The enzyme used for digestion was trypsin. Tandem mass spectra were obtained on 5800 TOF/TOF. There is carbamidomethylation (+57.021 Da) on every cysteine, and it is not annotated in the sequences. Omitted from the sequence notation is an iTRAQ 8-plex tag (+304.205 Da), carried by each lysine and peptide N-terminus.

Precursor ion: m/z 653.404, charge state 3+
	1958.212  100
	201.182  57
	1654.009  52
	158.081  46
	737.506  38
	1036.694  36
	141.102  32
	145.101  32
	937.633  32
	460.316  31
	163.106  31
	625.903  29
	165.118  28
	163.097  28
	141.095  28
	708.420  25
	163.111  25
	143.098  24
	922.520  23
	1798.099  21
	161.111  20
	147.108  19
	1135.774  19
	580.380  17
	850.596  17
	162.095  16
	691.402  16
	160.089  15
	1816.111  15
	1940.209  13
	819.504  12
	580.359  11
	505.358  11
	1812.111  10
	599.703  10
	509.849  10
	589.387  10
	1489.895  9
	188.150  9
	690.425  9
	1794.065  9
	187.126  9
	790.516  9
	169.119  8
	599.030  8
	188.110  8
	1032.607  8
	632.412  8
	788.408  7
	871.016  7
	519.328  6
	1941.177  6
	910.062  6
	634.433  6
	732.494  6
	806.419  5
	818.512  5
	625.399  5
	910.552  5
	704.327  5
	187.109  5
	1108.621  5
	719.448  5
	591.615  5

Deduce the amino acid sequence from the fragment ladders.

Precursor neutral mass is 1957.190 Da (m/z 653.404, charge state 3+).

y series, read from the C-terminus, starting from water plus a proton (19.018):
y2 580.359: +561.341 = a gap, perhaps E + K(+304.21)
y3 708.420: +128.061 = Q
y5 922.520: +214.100 = a gap, perhaps D + V
y7 1108.621: +186.101 = a gap, perhaps S + V
Going from the last y ion to the whole peptide (MH+): 849.58 = a gap, perhaps K(+304.21) + L/I, after taking off the terminal +304.21

b series, N-terminal residue first, counted from a proton (1.007):
b1 737.506: +736.499 = K(+304.21) with the terminal +304.21
b2 850.596: +113.090 = L/I
b3 937.633: +87.037 = S
b4 1036.694: +99.061 = V
b5 1135.774: +99.080 = V

The complement of y 708.420 lies 115.01 from b 1135.774: D

That gives KLSVVDQ(561.341 Da); these steps do not settle the rest. Read L as L or I.

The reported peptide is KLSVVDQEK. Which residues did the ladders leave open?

561.341 = EK[+304.2054] (calculated 561.343)
Total: 1957.198 Da calculated, 1957.190 Da from the precursor.

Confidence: 0.99
Peaks accounted for:
ion	m/z
b3-H2O++	460.32
b4-H2O++	509.85
y2	580.36
b6++	625.90
y3-NH3	691.40
y3	708.42
b1	737.51
y4-NH3	806.42
b2	850.60
y5	922.52
b3	937.63
b4	1036.69
y7	1108.62
b5	1135.77
b8-H2O	1489.90
precursor	1958.21